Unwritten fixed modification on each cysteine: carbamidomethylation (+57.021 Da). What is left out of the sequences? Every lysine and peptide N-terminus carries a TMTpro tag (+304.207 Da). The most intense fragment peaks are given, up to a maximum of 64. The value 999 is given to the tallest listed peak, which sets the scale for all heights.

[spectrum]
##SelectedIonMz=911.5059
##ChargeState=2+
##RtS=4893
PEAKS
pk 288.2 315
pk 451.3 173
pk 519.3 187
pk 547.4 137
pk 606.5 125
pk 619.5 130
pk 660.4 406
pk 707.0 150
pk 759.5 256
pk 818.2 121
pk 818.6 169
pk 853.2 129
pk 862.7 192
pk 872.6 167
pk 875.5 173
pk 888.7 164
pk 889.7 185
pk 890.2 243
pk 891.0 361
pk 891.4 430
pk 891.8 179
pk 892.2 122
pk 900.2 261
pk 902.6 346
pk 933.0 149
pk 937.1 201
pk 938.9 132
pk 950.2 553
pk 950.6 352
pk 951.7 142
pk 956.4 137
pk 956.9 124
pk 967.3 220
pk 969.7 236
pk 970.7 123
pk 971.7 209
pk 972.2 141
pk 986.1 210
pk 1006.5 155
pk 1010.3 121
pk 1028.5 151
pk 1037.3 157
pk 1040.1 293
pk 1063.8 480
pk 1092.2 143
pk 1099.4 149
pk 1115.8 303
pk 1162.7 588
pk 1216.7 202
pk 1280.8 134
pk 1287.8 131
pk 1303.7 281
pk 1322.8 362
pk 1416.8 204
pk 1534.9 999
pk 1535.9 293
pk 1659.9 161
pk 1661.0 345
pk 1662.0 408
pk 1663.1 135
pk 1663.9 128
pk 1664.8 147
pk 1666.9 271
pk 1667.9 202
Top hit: TLSTSGVLVCPDLR (99%)
Mods: only the fixed ones; Formula: C72[13C]7H137N19[15N]2O25S; Precursor mass error: -1.0 ppm; Backbone bonds with an ion: 11 of 13; Precursor neutral mass: 1820.997 Da; Order not fixed by the main ion series: P11-D12, L13-R14
Annotation: 1534.9 [b12], 1162.7 [b9], 1063.8 [b8], 660.4 [y5], 1322.8 [b10], 950.6 [b7], 902.6 [p-H2O^2], 288.2 [y2], 1115.8 [y10], 1535.9 [b12+i], 1303.7 [y12], 759.5 [y6], 971.7 [y8], 1416.8 [y13], 1216.7 [y11], 519.3 [b2], 872.6 [y7], 1028.5 [y9], 951.7 [b7+i], 606.5 [b3]

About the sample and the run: Organism: Macaca mulatta. The sample: run type: fraction series; material: seminal fluid; mixed conditions: pre-THC, moderate THC, heavy THC and post-discontinuation samples plus pooled reference. Peptides were generated by digestion with trypsin. Instrument of acquisition: Orbitrap Fusion. Low-resolution MS/MS; allow 0.5 m/z on fragment masses.